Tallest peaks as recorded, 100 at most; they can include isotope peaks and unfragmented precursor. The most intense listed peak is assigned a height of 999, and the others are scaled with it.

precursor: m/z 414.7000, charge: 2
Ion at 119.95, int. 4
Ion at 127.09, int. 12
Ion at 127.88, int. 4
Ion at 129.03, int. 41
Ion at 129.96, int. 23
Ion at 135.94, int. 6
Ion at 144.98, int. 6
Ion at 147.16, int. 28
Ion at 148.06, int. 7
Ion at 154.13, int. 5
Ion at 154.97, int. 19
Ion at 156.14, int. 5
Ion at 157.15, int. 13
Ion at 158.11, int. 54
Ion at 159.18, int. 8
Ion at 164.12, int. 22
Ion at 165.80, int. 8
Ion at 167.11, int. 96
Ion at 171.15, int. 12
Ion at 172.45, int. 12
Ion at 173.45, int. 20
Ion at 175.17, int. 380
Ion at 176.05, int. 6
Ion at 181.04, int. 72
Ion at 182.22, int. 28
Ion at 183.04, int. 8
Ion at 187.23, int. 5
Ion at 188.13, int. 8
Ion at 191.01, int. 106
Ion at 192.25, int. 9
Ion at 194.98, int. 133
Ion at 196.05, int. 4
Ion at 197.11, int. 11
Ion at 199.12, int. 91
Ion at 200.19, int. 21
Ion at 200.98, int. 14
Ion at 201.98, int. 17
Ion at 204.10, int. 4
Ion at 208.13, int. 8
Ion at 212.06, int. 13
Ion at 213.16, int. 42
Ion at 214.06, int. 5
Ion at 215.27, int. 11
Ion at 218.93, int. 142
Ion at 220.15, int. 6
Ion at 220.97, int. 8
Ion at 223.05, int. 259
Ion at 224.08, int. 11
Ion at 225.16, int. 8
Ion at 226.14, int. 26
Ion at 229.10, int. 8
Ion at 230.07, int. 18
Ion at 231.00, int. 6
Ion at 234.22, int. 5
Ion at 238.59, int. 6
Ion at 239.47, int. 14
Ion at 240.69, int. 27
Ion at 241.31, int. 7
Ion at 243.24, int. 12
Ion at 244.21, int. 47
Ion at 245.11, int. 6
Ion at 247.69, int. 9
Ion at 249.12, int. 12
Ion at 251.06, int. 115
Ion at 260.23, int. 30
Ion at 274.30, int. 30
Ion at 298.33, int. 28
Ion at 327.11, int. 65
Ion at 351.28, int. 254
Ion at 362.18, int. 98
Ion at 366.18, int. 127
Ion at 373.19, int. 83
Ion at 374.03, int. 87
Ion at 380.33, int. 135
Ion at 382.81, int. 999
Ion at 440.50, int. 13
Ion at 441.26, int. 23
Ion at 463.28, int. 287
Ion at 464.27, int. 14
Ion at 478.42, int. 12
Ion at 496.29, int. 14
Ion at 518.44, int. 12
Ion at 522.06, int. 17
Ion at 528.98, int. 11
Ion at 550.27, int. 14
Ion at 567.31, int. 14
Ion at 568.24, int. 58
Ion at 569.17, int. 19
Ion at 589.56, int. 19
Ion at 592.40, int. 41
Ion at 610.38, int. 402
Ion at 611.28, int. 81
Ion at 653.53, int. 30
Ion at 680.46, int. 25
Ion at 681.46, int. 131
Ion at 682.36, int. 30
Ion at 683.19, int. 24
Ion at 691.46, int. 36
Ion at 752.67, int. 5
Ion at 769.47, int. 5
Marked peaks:
ion	m/z
y1+	147.16
y3+	362.18
y4+	463.28
y5+	610.38
y6+	681.46
b3+	366.18
b5+	568.24
y1-H2O+	129.03
y2-NH3+	244.21
y5-H2O+	592.40
a2+	191.01
y4+ isotope	464.27
b5+ isotope	569.17
y5+ isotope	611.28
Match: M[Oxidation]AFTTNK
Estimated confidence: 99%
Calculated mass: 827.3847 Da | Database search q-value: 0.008 | From protein: Methyl-accepting chemotaxis protein TlpB (tlpB, P39217) | Organism: Bacillus subtilis | Stretches of unproven order: none

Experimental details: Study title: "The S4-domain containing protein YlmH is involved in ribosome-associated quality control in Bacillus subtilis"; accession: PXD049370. Taxonomy: Bacillus subtilis subsp. subtilis str. 168. Sample details: strain: 168; material: cells; medium: LB; extract: anti-FLAG affinity pull-down, in-gel tryptic digest. The sample was digested using trypsin. The peptides were measured on Q Exactive Plus. Fragment tolerance: 0.5 m/z.